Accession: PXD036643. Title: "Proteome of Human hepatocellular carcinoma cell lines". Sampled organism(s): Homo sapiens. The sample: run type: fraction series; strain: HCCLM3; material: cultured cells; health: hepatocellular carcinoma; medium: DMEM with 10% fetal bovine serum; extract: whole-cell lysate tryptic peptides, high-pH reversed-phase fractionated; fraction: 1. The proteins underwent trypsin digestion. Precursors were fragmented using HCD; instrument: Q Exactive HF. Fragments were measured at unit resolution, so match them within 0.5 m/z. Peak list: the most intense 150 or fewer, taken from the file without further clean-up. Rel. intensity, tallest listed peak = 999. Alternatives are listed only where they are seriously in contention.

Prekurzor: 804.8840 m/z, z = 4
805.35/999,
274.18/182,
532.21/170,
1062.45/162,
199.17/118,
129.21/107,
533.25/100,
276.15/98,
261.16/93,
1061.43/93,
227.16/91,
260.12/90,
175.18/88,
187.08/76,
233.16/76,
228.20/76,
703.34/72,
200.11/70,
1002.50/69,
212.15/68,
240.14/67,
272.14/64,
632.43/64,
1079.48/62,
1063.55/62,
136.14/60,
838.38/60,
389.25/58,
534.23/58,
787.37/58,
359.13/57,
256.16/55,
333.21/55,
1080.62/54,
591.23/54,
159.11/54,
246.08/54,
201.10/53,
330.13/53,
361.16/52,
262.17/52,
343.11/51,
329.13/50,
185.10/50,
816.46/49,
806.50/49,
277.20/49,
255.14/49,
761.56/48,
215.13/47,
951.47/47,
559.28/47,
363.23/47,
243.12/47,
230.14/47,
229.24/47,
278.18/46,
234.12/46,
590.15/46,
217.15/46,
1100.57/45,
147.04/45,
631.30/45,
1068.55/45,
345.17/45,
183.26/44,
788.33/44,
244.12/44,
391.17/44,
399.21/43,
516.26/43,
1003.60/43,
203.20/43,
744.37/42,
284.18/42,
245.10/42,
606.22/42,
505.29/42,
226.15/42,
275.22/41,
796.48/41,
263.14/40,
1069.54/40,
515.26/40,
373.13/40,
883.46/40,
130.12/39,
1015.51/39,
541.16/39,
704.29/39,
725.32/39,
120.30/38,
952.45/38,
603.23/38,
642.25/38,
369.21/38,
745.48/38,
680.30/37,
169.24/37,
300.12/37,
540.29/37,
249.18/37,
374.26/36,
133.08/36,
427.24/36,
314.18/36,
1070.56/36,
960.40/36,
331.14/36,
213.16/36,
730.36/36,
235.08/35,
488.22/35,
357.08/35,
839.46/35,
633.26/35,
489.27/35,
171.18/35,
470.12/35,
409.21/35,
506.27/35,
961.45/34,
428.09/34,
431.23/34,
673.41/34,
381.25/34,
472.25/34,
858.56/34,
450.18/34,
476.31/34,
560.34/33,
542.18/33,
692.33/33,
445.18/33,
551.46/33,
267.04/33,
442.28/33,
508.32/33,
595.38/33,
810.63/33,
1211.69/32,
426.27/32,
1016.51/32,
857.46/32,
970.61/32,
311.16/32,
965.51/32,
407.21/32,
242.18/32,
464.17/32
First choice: DVMQNHLLQMLC[Carbamidomethyl]LVAMEKPASTN[Deamidated]SDDVR (0.65); else DVMQNHLLQMLC[Carbamidomethyl]LVAMEKPASTNSDDVR at M+1 (0.10); else anything else (0.25)
Measured neutral mass: 3215.507 Da
Peak identities (top candidate):
- 175.18: y1+
- 274.18: y2+
- 389.25: y3+
- 591.23: y5+
- 965.51: y9+
- 1062.45: y10+
- 761.56: y14++
- 215.13: b2+
- 725.32: b6+
- 838.38: b7+
- 951.47: b8+
- 1079.48: b9+
- 256.16: y2-H2O+
- 187.08: a2+
- 839.46: b7+ isotope
- 1063.55: y10+ isotope
- 1080.62: b9+ isotope